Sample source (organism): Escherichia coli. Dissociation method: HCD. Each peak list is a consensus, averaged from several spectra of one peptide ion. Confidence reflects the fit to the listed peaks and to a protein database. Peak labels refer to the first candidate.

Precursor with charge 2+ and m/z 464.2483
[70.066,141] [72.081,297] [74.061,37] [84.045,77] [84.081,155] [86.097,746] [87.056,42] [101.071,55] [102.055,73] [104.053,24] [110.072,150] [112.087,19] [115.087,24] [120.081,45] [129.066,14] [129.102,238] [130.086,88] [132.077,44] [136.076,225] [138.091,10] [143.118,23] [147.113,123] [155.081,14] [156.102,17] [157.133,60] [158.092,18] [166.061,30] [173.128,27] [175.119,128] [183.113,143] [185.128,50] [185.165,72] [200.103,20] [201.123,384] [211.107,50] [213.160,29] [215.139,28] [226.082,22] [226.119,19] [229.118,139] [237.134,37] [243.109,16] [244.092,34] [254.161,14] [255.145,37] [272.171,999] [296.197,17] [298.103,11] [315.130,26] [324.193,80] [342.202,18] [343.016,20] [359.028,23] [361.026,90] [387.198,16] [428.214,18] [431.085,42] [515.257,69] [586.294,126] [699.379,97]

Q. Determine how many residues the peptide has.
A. It contains 8 residues.

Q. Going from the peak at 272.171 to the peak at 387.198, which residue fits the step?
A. A gap of 115.027 fits aspartate (D), residue mass 115.027.

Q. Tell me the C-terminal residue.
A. That is arginine (R).

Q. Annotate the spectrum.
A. {"y_1 +R": 175.12, "y_2 +P": 272.17, "y_3 +D": 387.20, "y_4 +Q": 515.26, "y_5 +A": 586.29, "y_6 +L": 699.38, "b_2 +EV": 229.12, "b_3 +L": 342.20, "y_1-NH3": 158.09, "y_2-H2O": 254.16, "y_2-NH3": 255.15, "b_2-H2O": 211.11, "b_3-H2O": 324.19, "a_1": 102.06, "a_2": 201.12, "int(LA-CO)": 157.13, "int(LA)": 185.13, "int(VL-CO)": 185.17, "int(AQ)": 200.10, "int(VL)": 213.16, "int(QD)": 244.09, "int(AQD)": 315.13, "int(LAQD)": 428.21, "imm(P)": 70.07, "imm(V)": 72.08, "imm(E-H2O)": 84.05, "imm(L/I)": 86.10, "imm(Q)": 101.07, "imm(R-NH3)": 112.09}

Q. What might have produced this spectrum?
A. EVLAQDPR
Assignment confidence: near certain, 99%

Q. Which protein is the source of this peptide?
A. tRNA (adenine(37)-N6)-methyltransferase (trmO, P28634), residues 189 to 196.

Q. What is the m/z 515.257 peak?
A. m/z 515.257 = y_4; the last 4 residues (QDPR), charge 1+.

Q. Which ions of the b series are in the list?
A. b2 and b3.

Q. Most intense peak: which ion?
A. m/z: 272.171 | Ion: y_2 | Description: the last 2 residues (PR), charge 1+